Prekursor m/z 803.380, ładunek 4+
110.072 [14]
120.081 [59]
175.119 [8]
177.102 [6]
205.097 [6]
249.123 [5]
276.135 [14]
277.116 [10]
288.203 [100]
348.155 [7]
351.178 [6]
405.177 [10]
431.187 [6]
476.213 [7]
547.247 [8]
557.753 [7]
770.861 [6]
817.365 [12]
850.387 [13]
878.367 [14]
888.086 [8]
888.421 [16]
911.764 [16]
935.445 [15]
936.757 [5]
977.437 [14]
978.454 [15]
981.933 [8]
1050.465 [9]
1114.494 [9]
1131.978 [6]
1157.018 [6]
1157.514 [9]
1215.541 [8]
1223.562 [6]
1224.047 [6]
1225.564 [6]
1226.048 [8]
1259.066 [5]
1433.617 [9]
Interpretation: AGFEAAIVHNVHSDDLVSMTHVYEDLRGQ, possible
Peak labels:
110.072 [14] [H immonium]
120.081 [59] [F immonium]
175.119 [8] [none]
177.102 [6] [none]
205.097 [6] [none]
249.123 [5] [none]
276.135 [14] [b3]
277.116 [10] [none]
288.203 [100] [none]
348.155 [7] [int(FEA)]
351.178 [6] [int(VHN)]
405.177 [10] [b4]
431.187 [6] [none]
476.213 [7] [b5]
547.247 [8] [b6]
557.753 [7] [none]
770.861 [6] [none]
817.365 [12] [none]
850.387 [13] [none]
878.367 [14] [none]
888.086 [8] [none]
888.421 [16] [none]
911.764 [16] [none]
935.445 [15] [none]
936.757 [5] [none]
977.437 [14] [none]
978.454 [15] [none]
981.933 [8] [none]
1050.465 [9] [none]
1114.494 [9] [none]
1131.978 [6] [none]
1157.018 [6] [none]
1157.514 [9] [none]
1215.541 [8] [none]
1223.562 [6] [none]
1224.047 [6] [none]
1225.564 [6] [none]
1226.048 [8] [none]
1259.066 [5] [none]
1433.617 [9] [none]

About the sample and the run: The analysed material came from Homo sapiens. The method of fragmentation was HCD.